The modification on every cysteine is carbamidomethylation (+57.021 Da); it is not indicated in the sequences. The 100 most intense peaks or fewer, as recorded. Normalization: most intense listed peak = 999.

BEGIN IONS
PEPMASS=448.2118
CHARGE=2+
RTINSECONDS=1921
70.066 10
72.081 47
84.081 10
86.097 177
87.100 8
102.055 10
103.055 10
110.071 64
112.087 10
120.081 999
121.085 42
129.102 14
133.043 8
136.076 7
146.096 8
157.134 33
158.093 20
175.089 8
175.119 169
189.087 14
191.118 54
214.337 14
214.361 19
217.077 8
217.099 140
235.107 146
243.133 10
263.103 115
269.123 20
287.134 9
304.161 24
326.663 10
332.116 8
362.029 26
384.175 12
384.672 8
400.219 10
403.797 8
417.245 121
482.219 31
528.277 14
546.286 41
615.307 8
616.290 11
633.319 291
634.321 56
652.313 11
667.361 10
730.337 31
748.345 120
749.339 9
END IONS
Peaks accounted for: imm(L/I) = 86.097, imm(L/I) M+1 = 87.100, imm(E) = 102.055, imm(R-NH3) = 112.087, imm(F) = 120.081, imm(F) M+1 = 121.085, y1-NH3 = 158.093, y1 = 175.119, a2 = 235.107, int(EL) = 243.133, b2 = 263.103, y2-NH3 = 287.134, y2 = 304.161, y3-NH3 = 400.219, y3 = 417.245, y4-H2O = 528.277, y4 = 546.286, y5-H2O = 615.307, y5-NH3 = 616.290, y5 = 633.319, y5 M+1 = 634.321, y6-H2O = 730.337, y6 = 748.345
ID: FDSELER, 99%
Molecular formula: C38H58N10O15 | Calculated mass: 894.4083 Da | Error: +0.8 ppm | Intensity explained: 80% | Bonds covered: 6 of 6 | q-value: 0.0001 | Measured neutral mass: 894.409 Da | Order taken from the database: none

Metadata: Source species: Dreissena polymorpha. Cleavage enzyme: trypsin. MS used: Q Exactive HF.